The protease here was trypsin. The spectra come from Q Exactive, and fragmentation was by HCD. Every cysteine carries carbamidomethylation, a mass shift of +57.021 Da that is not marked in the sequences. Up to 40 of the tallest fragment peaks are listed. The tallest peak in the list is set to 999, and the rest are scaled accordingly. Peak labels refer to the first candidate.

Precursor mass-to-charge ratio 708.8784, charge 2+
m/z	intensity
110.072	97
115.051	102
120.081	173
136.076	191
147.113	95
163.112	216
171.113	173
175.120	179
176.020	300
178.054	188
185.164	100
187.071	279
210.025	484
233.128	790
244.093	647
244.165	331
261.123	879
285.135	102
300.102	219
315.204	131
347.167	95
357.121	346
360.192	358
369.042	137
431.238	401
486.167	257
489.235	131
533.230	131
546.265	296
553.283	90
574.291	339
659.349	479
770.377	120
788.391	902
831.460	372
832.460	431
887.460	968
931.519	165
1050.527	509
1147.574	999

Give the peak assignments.
imm(Y) (136.076); b2 (171.113); y1 (175.120); internal DA (187.071); internal PY-CO (233.128); internal PY (261.123); internal VPY (360.192); y4 (431.238); internal PYVE (489.235); y5 (546.265); y10^2 (574.291); y6 (659.349); y7-H2O (770.377); y7 (788.391); y8 (887.460); y9 (1050.527); y10 (1147.574)

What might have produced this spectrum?
- LGVPYVELDAQGR, 99%

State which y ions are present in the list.
y1, y4, y5, y6, y7, y8, y9 and y10.

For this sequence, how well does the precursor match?
The calculated m/z comes out at 708.8777, for an error of +1.0 ppm.

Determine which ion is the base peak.
m/z 1147.574 is due to y10, that is, the last 10 residues (PYVELDAQGR), charge 1+.

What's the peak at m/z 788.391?
m/z 788.391, ion y7, the last 7 residues (ELDAQGR), charge 1+.